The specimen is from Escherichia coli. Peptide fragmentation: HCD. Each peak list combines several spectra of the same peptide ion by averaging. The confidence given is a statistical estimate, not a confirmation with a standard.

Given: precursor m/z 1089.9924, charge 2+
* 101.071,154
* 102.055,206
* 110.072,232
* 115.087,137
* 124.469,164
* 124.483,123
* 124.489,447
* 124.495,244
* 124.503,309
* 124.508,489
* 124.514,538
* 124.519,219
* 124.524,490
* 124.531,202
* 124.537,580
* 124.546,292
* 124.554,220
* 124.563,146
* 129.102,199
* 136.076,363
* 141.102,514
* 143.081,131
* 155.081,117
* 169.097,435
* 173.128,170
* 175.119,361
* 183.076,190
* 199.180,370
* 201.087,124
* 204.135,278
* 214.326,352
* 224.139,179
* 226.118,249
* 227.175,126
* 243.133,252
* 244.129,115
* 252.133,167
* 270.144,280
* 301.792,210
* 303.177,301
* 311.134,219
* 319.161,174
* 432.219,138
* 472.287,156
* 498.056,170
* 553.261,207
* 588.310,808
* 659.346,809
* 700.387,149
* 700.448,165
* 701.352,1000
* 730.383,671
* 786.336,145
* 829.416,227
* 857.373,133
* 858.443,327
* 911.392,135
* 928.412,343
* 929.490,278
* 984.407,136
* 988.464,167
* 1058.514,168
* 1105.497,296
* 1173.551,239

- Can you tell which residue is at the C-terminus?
  Residue: arginine (R).

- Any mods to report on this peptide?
  Yes. Modification list: phosphorylation on T3.

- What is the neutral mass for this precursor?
  2177.970 Da, the result of (m/z minus 1.00728) times 2.

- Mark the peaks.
  101.071,imm(Q)
102.055,imm(E)
115.087,a2
143.081,b2
175.119,y1
226.118,b3-H3PO4
303.177,y2
432.219,y3
588.310,y5
659.346,y6
730.383,y7
858.443,y8
1058.514,y10

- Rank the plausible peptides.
  AAT[Phospho]AGNGNEAAIEAQAAGVEQR, very high

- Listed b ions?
  b2.

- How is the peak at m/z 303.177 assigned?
  m/z 303.177 is labelled y2, which refers to the last 2 residues (QR), charge 1+.

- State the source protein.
  Fumarate reductase flavoprotein subunit (frdA, P00363), residues 415 to 436.